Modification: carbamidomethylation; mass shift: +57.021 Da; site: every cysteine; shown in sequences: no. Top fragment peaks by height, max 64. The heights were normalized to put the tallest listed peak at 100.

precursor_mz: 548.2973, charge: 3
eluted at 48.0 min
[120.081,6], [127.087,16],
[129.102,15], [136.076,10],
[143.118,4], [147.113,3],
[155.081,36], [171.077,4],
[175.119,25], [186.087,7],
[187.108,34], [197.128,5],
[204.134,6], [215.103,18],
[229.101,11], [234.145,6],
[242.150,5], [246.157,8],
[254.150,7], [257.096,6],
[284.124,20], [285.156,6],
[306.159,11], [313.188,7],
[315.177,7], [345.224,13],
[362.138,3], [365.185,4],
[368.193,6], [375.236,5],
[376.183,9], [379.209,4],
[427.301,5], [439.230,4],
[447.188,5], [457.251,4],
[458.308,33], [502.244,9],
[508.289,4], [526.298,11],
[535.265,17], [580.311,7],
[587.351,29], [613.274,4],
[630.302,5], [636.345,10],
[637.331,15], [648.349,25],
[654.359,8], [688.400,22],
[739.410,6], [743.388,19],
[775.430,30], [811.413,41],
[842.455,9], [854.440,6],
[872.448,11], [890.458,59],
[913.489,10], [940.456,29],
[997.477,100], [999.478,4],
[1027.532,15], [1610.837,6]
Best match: QLAVNAGVDSTELVAR [99%]
Modifications: none | Elemental formula: C69H119N21O25 | Monoisotopic mass: 1641.8686 Da | Precursor neutral mass: 1641.870 Da | Stretches of unproven order: Q1-L2, V4-N5, A6-G7
Labelled peaks: 175.119: y1+ | 242.150: b2+ | 246.157: y2+ | 285.156: int(AVN) | 313.188: b3+ | 345.224: y3+ | 458.308: y4+ | 508.289: b5-H2O+ | 526.298: b5+ | 580.311: b6-NH3+ | 587.351: y5+ | 636.345: b7-H2O+ | 637.331: b7-NH3+ | 654.359: b7+ | 688.400: y6+ | 775.430: y7+ | 872.448: y8-H2O+ | 890.458: y8+

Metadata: In terms of species, the sample is from Schistosoma mansoni. The study maps the proteins of the esophagus and gut of adult Schistosoma mansoni to find vaccine candidates targeted by protective immunity. Dissected esophageal fragments and male heads were compared by shotgun proteomics with the posterior third of the male body, used as a reference proteome for relative quantification. Digested with trypsin.